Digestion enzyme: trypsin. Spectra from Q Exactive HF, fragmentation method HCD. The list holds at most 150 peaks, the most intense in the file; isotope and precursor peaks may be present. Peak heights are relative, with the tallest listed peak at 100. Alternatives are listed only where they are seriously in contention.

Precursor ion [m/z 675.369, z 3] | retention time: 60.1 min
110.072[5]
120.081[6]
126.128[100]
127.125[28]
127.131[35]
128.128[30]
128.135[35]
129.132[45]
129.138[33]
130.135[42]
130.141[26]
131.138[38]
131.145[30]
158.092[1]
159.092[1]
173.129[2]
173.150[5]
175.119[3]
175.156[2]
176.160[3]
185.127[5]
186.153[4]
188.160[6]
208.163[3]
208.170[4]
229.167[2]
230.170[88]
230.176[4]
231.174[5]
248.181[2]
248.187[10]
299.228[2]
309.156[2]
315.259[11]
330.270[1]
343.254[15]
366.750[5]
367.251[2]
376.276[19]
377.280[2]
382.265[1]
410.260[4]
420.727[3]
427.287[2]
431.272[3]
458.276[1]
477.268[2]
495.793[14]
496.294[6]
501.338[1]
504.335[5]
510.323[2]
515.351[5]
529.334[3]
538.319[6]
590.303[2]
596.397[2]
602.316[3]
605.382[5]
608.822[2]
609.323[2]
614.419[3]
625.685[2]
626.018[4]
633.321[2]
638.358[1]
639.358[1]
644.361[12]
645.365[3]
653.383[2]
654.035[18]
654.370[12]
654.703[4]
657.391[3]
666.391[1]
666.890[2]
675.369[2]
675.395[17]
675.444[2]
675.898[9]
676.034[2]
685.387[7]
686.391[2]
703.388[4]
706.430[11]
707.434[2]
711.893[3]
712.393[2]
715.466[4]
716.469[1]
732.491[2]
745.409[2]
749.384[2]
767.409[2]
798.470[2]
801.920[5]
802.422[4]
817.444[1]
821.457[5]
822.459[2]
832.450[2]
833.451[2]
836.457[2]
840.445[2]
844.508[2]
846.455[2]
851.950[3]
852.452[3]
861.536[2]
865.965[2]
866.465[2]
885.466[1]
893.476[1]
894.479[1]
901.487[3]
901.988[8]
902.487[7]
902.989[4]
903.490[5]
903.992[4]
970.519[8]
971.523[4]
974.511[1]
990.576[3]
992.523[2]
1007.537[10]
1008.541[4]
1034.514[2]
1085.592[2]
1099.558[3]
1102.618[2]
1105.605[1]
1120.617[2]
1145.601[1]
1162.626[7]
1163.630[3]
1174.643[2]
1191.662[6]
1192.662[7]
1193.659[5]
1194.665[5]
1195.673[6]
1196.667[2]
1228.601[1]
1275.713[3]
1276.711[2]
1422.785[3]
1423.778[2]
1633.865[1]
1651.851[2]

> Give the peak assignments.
{"376.28": "y1 +K[TMT6plex]", "732.49": "y4 +TVR", "366.75": "y4++", "861.54": "y5 +E", "431.27": "y5++", "990.58": "y6 +E", "495.79": "y6++", "1105.61": "y7 +D", "1162.63": "y8 +G", "1275.71": "y9 +L", "638.36": "y9++", "1422.79": "y10 +F", "711.89": "y10++", "602.32": "b3 +[TMT6plex]-PM[Oxidation]Q", "749.38": "b4 +F", "1034.51": "b7 +LGD", "515.35": "y2-NH3", "614.42": "y3-NH3", "715.47": "y4-NH3", "844.51": "y5-NH3", "1145.60": "y8-NH3", "767.41": "y11-NH3++", "1633.87": "y12-CH4SO", "410.26": "b2-CH4SO", "538.32": "b3-CH4SO", "685.39": "b4-CH4SO", "798.47": "b5-CH4SO", "901.49": "b6-H2O", "970.52": "b7-CH4SO", "1099.56": "b8-CH4SO", "1228.60": "b9-CH4SO", "299.23": "a1", "654.04": "p-CH4SO+++", "675.37": "p+++", "120.08": "immonium F", "230.17": "intact tag", "126.13": "reporter", "127.13": "reporter", "127.13": "reporter", "128.13": "reporter", "128.14": "reporter", "129.13": "reporter", "129.14": "reporter", "130.14": "reporter", "130.14": "reporter", "131.14": "reporter", "131.15": "reporter", "231.17": "intact tag isotope", "367.25": "y4++ isotope", "377.28": "y1 isotope", "496.29": "y6++ isotope", "654.37": "p-CH4SO+++ isotope", "654.70": "p-CH4SO+++ 2nd isotope", "686.39": "b4-CH4SO isotope", "712.39": "y10++ isotope", "716.47": "y4-NH3 isotope", "971.52": "b7-CH4SO isotope", "1163.63": "y8 isotope", "1276.71": "y9 isotope", "1423.78": "y10 isotope"}

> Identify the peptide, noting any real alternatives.
1. [TMT6plex]-PM[Oxidation]QFLGDEETVRK[TMT6plex]: probable

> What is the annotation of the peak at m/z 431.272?
m/z 431.272: y5++, the last 5 residues (ETVRK), charge 2+.

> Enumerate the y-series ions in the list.
y1, y4, y5, y6, y7, y8, y9 and y10.

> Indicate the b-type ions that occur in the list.
b3, b4 and b7.

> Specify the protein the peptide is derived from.
Phosphoglycerate mutase 2 (PGAM2, P15259), residues 229 to 241; the same sequence is also encoded elsewhere (other genes: 1).